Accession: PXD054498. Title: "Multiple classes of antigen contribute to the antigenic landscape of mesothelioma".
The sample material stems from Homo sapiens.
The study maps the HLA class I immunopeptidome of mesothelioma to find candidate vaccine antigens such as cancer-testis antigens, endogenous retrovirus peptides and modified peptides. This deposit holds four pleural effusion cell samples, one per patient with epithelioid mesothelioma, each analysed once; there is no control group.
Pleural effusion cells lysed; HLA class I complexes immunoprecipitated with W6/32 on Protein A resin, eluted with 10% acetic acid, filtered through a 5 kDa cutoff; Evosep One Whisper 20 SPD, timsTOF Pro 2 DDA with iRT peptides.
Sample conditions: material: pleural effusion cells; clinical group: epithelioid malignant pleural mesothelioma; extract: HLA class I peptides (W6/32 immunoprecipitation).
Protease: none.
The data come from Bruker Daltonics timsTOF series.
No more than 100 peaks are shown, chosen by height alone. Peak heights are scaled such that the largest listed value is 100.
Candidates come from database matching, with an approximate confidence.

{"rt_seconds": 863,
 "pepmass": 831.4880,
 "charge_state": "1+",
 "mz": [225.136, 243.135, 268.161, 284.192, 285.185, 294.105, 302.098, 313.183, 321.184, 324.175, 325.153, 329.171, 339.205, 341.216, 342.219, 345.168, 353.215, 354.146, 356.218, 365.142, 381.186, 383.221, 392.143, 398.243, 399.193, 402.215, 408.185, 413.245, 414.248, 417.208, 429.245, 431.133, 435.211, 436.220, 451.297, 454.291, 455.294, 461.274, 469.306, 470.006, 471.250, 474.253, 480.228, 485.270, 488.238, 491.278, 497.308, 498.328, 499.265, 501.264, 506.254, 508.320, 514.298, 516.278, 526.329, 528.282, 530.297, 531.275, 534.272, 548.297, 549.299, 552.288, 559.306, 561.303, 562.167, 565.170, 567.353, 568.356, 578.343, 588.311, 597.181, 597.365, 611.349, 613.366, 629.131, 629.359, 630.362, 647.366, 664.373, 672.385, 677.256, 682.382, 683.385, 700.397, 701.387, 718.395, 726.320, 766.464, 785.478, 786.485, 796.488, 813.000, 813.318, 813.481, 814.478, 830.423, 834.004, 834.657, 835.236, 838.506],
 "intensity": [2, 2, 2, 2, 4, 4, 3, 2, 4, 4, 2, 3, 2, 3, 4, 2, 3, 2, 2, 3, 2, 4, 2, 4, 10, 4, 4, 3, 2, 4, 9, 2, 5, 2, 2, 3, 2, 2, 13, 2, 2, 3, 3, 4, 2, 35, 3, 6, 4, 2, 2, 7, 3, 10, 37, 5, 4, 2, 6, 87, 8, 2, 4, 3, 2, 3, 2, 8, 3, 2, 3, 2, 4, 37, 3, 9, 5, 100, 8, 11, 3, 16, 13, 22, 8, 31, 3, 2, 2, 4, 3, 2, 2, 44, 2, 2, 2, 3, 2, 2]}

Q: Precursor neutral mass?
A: The value is 830.481 Da, the product of (m/z − 1.00728) and 1.

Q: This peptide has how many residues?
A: A total of 9 residues.

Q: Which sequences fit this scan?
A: {"IAVGKGSSL": "firm, 99%"}

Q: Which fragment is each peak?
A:
284.192,b3
285.185,internal VGK
341.216,b4
345.168,y4-18
451.297,b5-18
469.306,b5
474.253,y5-17
491.278,y5
498.328,a6
508.320,b6-18
526.329,b6
530.297,y6-18
531.275,y6-17
548.297,y6
549.299,y6 iso1
613.366,b7
629.359,y7-18
630.362,y7-18 iso1
647.366,y7
682.382,b8-18
683.385,b8-18 iso1
700.397,b8
701.387,y8-17
718.395,y8
813.481,p-18
814.478,p-18 iso1

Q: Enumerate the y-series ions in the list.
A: y5, y6, y7 and y8.

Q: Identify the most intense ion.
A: For m/z 647.366, the assignment is y7: the last 7 residues (VGKGSSL), charge 1+.

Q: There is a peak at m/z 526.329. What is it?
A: m/z: 526.329 | Ion: b6 | Description: the first 6 residues (IAVGKG), charge 1+